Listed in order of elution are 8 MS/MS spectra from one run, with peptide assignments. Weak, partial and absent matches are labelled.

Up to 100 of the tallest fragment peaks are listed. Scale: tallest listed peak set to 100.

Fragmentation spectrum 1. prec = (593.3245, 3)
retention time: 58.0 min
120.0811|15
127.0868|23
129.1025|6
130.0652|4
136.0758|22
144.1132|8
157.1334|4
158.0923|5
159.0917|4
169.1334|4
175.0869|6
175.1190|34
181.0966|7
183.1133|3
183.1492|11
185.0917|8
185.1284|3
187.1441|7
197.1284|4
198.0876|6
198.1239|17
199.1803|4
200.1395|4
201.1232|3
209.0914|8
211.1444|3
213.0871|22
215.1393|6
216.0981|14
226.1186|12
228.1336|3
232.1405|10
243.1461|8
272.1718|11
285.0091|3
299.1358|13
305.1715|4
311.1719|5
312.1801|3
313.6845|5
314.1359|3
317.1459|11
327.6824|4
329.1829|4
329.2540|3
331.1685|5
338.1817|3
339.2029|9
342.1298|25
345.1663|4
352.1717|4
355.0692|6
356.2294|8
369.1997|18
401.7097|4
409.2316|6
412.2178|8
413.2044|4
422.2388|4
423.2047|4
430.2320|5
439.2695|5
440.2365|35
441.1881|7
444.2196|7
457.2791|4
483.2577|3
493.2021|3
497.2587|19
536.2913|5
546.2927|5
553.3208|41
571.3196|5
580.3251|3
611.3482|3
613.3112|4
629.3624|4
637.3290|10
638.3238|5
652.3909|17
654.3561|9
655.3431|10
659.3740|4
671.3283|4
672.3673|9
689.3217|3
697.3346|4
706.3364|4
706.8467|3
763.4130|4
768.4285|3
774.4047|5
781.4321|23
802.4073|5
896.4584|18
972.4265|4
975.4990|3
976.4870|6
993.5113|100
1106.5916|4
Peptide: [Carbamyl]-KALTNTLPDEVLAGHR [low, 55%] or K[Carbamyl]ALTNTLPDEVLAGHR [very low, 30%]
Precursor neutral mass: 1776.952 Da
Fragment ions (first sequence):
175.1190 y1
312.1801 y2
369.1997 y3
440.2365 y4
553.3208 y5
652.3909 y6
781.4321 y7
896.4584 y8
993.5113 y9
497.2587 y9^2
1106.5916 y10
243.1461 b2
356.2294 b3
457.2791 b4
571.3196 b5
672.3673 b6
158.0923 y1-17
352.1717 y3-17
536.2913 y5-17
975.4990 y9-18
976.4870 y9-17
226.1186 b2-17
339.2029 b3-17
439.2695 b4-18
654.3561 b6-18
655.3431 b6-17
327.6824 b6-18^2
768.4285 b7-17
144.1132 a1
157.1334 int. AL-28
183.1492 int. LP-28
185.0917 int. PD-28
185.1284 int. AL
187.1441 int. LT-28
197.1284 int. LT-18
198.0876 int. TN-18
211.1444 int. LP
213.0871 int. PD
215.1393 int. LT
216.0981 int. TN
299.1358 int. TNT-18
311.1719 int. LTN-18
317.1459 int. TNT
329.1829 int. LTN
342.1298 int. PDE
430.2320 int. LTNT

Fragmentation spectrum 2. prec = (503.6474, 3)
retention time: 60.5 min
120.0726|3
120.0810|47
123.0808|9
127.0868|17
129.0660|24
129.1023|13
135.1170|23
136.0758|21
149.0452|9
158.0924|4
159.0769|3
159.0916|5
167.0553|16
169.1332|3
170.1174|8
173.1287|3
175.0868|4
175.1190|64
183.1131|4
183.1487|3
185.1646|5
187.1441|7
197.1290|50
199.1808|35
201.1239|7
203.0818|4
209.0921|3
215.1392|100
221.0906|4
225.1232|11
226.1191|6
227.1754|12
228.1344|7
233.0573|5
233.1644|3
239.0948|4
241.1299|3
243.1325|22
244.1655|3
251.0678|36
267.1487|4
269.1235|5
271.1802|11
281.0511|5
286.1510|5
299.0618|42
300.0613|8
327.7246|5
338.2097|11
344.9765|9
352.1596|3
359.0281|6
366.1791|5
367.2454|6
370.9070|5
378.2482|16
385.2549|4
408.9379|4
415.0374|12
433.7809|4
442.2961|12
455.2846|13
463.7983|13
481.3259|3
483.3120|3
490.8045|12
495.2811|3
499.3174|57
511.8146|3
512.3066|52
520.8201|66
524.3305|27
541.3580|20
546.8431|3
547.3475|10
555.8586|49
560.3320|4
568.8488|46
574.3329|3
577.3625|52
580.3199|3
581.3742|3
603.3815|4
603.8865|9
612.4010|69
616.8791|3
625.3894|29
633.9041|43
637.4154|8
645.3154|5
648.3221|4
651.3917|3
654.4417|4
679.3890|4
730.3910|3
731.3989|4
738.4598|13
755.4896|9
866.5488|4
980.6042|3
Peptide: EILLNK[Carbamyl]TLPLRR [moderate, 80%]
Precursor neutral mass: 1507.920 Da
Fragment ions:
175.1190 y1
541.3580 y4
271.1802 y4^2
654.4417 y5
327.7246 y5^2
755.4896 y6
378.2482 y6^2
463.7983 y7^2
520.8201 y8^2
577.3625 y9^2
633.9041 y10^2
243.1325 b2
158.0924 y1-17
524.3305 y4-17
637.4154 y5-17
738.4598 y6-17
455.2846 y7-17^2
511.8146 y8-18^2
512.3066 y8-17^2
568.8488 y9-17^2
625.3894 y10-17^2
225.1232 b2-18
338.2097 b3-18
215.1392 a2
199.1808 int. IL-28
227.1754 int. IL
228.1344 int. LN
286.1510 int. NK[Carbamyl]
367.2454 int. PLR

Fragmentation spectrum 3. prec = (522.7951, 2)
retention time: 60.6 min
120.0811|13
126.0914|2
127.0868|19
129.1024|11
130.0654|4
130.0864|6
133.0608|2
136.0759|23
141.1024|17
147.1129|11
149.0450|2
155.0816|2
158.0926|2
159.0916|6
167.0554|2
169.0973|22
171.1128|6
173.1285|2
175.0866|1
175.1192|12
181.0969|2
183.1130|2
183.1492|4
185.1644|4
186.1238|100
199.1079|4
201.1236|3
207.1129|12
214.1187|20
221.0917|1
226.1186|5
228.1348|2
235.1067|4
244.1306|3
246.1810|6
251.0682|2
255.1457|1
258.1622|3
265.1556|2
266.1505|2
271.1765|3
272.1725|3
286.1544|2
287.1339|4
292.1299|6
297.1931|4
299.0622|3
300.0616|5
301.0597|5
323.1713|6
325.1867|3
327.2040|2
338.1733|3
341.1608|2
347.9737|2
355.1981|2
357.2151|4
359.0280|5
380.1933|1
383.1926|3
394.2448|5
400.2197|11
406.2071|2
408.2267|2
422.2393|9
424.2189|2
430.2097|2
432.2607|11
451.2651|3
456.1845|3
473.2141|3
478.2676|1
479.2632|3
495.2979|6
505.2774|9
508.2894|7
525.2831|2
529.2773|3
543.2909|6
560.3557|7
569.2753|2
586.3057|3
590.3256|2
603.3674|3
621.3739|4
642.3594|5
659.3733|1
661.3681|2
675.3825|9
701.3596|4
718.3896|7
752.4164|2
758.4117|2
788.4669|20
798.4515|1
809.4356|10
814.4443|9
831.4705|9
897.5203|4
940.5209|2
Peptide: NVIDK[Carbamyl]WVK [high, 90%]
Share of listed intensity explained: 36%
Bond coverage: 6 of 7
Precursor neutral mass: 1043.576 Da
Stretches of unproven order: N1-V2
Fragment ions:
147.1129 y1
246.1810 y2
432.2607 y3
603.3674 y4
718.3896 y5
831.4705 y6
214.1187 b2
327.2040 b3
129.1024 y1-18
130.0864 y1-17
701.3596 y5-17
814.4443 y6-17
424.2189 b4-18
186.1238 a2
400.2197 int. IDK[Carbamyl]
473.2141 int. DK[Carbamyl]W
159.0916 immonium W

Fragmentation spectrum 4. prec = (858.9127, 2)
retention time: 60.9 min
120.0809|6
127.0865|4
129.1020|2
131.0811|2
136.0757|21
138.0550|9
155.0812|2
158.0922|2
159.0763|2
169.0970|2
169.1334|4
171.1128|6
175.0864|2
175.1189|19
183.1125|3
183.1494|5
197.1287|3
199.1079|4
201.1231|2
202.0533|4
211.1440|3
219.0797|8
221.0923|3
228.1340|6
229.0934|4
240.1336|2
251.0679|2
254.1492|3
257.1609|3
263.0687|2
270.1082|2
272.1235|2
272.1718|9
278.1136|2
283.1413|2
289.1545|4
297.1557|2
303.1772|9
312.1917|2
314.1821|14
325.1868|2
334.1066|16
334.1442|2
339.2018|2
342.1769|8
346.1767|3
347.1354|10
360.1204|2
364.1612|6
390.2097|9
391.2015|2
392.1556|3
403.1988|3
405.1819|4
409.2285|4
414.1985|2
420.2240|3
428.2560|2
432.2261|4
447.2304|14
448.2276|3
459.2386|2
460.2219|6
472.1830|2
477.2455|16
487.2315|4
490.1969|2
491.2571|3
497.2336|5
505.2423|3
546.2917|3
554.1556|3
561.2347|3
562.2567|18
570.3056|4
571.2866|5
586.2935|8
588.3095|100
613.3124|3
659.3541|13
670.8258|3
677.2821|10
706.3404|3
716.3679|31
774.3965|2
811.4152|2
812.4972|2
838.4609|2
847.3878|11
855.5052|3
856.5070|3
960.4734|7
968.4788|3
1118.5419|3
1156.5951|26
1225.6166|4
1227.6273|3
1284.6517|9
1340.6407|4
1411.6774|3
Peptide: AM[Oxidation]DVGAPVIGLN[Deamidated]DSGGAR [very high, 98%]
Share of listed intensity explained: 28%
Bond coverage: 12 of 17
Precursor neutral mass: 1715.811 Da
Stretches of unproven order: A1-M2, P7-V8, G10-L11, S14-G15, G16-A17
Fragment ions:
175.1189 y1
303.1772 y3
447.2304 y5
562.2567 y6
677.2821 y7
847.3878 y9
960.4734 y10
1156.5951 y12
1227.6273 y13
1284.6517 y14
219.0797 b2
334.1066 b3
490.1969 b5
561.2347 b6
158.0922 y1-17
155.0812 b2-64
270.1082 b3-64
472.1830 b5-18
497.2336 b6-64
228.1340 int. VGA
272.1235 int. DVG
325.1868 int. VGAP

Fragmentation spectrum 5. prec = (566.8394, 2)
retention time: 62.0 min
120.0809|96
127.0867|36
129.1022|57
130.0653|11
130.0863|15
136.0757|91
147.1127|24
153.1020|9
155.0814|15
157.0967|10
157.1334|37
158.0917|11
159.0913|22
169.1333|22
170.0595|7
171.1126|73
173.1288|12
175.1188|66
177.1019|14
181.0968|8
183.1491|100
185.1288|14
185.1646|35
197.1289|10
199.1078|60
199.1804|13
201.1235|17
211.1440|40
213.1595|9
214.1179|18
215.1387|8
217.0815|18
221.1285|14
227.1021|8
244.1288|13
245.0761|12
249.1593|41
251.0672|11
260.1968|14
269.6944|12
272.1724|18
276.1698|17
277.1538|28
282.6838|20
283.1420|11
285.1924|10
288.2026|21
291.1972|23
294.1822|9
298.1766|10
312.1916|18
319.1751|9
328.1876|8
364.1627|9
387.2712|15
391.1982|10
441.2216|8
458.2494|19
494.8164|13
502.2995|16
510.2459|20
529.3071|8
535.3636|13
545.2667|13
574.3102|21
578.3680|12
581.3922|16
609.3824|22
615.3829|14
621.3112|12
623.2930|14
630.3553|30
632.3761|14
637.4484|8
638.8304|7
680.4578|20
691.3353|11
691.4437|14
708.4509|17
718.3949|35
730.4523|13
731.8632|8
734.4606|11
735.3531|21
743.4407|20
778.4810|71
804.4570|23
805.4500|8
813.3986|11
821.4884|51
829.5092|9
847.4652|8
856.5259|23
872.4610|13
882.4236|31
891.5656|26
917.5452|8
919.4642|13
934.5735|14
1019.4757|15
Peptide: TPISGVFK[Carbamyl]IK [high, 90%]
Share of listed intensity explained: 25%
Bond coverage: 6 of 9
Precursor neutral mass: 1131.664 Da
Stretches of unproven order: T1-P2, G5-V6, F7-K8
Fragment ions:
147.1127 y1
260.1968 y2
578.3680 y4
734.4606 y6
821.4884 y7
934.5735 y8
199.1078 b2
312.1916 b3
129.1022 y1-18
130.0863 y1-17
804.4570 y7-17
917.5452 y8-17
181.0968 b2-18
294.1822 b3-18
171.1126 a2
244.1288 int. SGV
298.1766 int. PIS
391.1982 int. SGVF
120.0809 immonium F

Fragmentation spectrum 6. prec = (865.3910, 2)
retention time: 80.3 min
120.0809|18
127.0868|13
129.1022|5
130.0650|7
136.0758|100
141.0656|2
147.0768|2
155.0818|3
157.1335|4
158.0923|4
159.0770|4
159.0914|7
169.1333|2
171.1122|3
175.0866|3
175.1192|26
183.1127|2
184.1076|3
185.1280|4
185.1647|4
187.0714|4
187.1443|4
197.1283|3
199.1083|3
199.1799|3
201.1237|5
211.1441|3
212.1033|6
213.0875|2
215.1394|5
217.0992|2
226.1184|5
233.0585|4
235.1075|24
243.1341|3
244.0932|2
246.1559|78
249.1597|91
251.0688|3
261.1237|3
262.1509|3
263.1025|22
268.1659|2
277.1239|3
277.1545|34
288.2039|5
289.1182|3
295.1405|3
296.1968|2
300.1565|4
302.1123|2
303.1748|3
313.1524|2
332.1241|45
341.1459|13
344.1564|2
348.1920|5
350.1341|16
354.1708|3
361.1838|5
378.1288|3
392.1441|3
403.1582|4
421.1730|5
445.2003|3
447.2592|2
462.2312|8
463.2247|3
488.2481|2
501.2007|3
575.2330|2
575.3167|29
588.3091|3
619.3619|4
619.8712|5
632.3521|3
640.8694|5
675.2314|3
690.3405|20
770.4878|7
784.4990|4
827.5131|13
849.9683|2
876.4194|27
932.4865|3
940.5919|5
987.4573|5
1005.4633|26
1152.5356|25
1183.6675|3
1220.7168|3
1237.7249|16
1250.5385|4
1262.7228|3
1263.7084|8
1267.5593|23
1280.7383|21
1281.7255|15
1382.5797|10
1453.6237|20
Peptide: YLADN[Deamidated]FEWDLTDAR [very high, 99%]
Share of listed intensity explained: 65%
Bond coverage: 12 of 13
Precursor neutral mass: 1728.767 Da
Stretches of unproven order: Y1-L2
Fragment ions:
175.1192 y1
246.1559 y2
361.1838 y3
462.2312 y4
575.3167 y5
690.3405 y6
876.4194 y7
1005.4633 y8
1152.5356 y9
1267.5593 y10
1382.5797 y11
1453.6237 y12
277.1545 b2
348.1920 b3
158.0923 y1-17
344.1564 y3-17
987.4573 y8-18
1250.5385 b10-18
249.1597 a2
157.1335 int. LA-28
159.0770 int. AD-28
185.1280 int. LA
187.0714 int. AD
187.1443 int. LT-28
197.1283 int. LT-18
215.1394 int. LT
235.1075 int. N[Deamidated]F-28
263.1025 int. N[Deamidated]F
300.1565 int. LAD
302.1123 int. WD
378.1288 int. DN[Deamidated]F
392.1441 int. N[Deamidated]FE
120.0809 immonium F
136.0758 immonium Y
159.0914 immonium W

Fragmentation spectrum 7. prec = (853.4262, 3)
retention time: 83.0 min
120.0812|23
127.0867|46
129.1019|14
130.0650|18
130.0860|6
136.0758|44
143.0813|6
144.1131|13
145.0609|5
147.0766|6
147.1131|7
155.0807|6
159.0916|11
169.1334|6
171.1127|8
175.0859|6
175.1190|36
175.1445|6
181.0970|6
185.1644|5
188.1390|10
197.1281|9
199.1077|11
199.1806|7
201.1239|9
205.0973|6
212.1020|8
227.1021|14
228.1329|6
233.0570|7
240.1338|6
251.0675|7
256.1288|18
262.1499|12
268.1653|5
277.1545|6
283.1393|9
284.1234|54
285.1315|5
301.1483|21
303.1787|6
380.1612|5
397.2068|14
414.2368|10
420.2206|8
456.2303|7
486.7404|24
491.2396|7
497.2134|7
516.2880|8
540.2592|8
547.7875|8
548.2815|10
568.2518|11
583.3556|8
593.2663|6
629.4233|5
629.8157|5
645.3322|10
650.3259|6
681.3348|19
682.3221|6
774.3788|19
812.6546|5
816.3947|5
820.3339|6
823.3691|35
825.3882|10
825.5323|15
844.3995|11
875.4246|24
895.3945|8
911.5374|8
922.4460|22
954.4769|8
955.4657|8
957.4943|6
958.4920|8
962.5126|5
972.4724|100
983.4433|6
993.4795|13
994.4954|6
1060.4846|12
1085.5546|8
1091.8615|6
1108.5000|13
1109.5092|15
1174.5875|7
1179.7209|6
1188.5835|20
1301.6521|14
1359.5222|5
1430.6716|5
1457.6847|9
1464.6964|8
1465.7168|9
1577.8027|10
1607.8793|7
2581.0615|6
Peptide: K[+43.0058]EIPDFHALYLCLPTEENVQR [very low, 20%] or [+43.0058]-KEIPDFHALYLCLPTEENVQR [very low, 15%]
Precursor neutral mass: 2557.257 Da
Fragment ions (first sequence):
175.1190 y1
303.1787 y2
516.2880 y4
645.3322 y5
774.3788 y6
875.4246 y7
972.4724 y8
486.7404 y8^2
1085.5546 y9
1188.5835 y10
1301.6521 y11
1464.6964 y12
1577.8027 y13
301.1483 b2
414.2368 b3
491.2396 b8^2
547.7875 b9^2
957.4943 b16^2
954.4769 y8-18
955.4657 y8-17
816.3947 y14-17^2
283.1393 b2-18
284.1234 b2-17
397.2068 b3-17
199.1077 b3-17^2
144.1131 a1
228.1329 int. VQ
277.1545 int. LY
380.1612 int. YLC
497.2134 int. PDFH
568.2518 int. PDFHA
681.3348 int. PDFHAL
120.0812 immonium F
136.0758 immonium Y

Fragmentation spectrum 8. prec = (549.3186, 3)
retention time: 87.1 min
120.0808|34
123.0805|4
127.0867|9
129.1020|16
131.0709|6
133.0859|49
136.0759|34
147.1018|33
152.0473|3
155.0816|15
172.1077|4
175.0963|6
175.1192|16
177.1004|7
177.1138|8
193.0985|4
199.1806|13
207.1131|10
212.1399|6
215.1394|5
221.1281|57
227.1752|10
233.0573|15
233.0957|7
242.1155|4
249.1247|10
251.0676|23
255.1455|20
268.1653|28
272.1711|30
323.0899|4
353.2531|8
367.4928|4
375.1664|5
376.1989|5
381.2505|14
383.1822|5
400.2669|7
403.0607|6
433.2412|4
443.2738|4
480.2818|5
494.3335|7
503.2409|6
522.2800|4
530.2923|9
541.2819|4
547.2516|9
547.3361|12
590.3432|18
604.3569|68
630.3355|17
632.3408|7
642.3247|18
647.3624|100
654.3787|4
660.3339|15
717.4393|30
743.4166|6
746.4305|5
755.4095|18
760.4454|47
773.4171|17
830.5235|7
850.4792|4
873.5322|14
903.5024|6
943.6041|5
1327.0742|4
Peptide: TFGSPGLLLLGFK[Carbamyl]PR [high, 90%]
Share of listed intensity explained: 55%
Bond coverage: 10 of 14
Precursor neutral mass: 1644.934 Da
Stretches of unproven order: T1-F2, G3-G6
Fragment ions:
175.1192 y1
272.1711 y2
443.2738 y3
590.3432 y4
647.3624 y5
760.4454 y6
873.5322 y7
249.1247 b2
547.2516 b6
660.3339 b7
773.4171 b8
255.1455 y2-17
630.3355 y5-17
743.4166 y6-17
375.1664 b4-18
642.3247 b7-18
755.4095 b8-18
221.1281 a2
632.3408 a7
127.0867 int. PG-28
155.0816 int. PG
199.1806 int. LL-28
227.1752 int. LL
242.1155 int. GSP
268.1653 int. PGL
376.1989 int. GFK[Carbamyl]
381.2505 int. PGLL
494.3335 int. PGLLL
120.0808 immonium F

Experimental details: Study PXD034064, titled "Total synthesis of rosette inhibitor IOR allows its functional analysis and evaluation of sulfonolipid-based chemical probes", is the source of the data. The proteins underwent trypsin digestion.